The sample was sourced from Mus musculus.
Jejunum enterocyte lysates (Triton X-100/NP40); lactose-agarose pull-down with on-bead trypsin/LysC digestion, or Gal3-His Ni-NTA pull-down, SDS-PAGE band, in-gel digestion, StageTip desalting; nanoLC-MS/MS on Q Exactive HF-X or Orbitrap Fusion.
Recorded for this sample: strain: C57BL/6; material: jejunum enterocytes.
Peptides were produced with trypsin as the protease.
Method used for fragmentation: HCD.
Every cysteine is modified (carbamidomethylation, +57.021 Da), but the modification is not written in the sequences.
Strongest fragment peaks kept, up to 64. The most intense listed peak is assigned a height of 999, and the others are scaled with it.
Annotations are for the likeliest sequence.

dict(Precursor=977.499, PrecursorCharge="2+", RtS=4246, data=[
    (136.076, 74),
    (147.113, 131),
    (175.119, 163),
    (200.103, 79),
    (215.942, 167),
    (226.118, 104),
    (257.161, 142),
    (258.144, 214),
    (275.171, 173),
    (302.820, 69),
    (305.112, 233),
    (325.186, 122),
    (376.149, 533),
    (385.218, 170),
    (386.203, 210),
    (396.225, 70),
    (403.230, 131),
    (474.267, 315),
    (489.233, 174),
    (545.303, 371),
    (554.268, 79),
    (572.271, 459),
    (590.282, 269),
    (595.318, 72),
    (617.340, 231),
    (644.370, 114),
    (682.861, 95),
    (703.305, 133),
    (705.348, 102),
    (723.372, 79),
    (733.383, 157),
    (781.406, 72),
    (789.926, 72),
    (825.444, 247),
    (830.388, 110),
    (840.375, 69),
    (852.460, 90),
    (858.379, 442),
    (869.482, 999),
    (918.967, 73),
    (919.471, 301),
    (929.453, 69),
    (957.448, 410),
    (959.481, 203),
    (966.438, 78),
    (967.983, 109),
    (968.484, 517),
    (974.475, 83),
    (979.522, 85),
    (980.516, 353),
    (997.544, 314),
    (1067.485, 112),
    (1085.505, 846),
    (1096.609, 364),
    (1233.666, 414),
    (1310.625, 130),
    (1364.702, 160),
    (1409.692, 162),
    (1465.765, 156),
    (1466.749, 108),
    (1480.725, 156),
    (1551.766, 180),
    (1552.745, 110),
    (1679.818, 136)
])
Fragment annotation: 869.482 is y8; 1085.505 is b9; 376.149 is b3; 968.484 is precursor-H2O 2+; 572.271 is b5-H2O; 858.379 is b7; 1233.666 is y11; 957.448 is b8; 545.303 is y5; 1096.609 is y10; 980.516 is y9-NH3; 474.267 is y4; 997.544 is y9; 590.282 is b5; 825.444 is y15 2+; 305.112 is b2; 617.340 is y11 2+; 258.144 is y2-NH3; 386.203 is y3-NH3; 1551.766 is b14; 489.233 is b4; 275.171 is y2; 385.218 is y3-H2O; 1409.692 is b12; 1364.702 is y12; 733.383 is y13 2+; 1480.725 is b13; 1465.765 is y13; 257.161 is y2-H2O; 1679.818 is b15; 703.305 is b6-H2O; 147.113 is y1; 403.230 is y3; 1310.625 is b11; 325.186 is int. VQP; 644.370 is y6; 1067.485 is b9-H2O; 830.388 is a7; 226.118 is int. QP; 705.348 is b12 2+; 682.861 is y12 2+; 852.460 is y8-NH3; 200.103 is int. AQ; 781.406 is y14-NH3 2+; 789.926 is y14 2+; 595.318 is int. PQVAAQ; 396.225 is int. PQVA; 929.453 is a8; 840.375 is b7-H2O
Likeliest peptide: (ac)-FDALTMHVQPQVAAQQK
Probability correct: 75%
Neutral mass: 1952.983 Da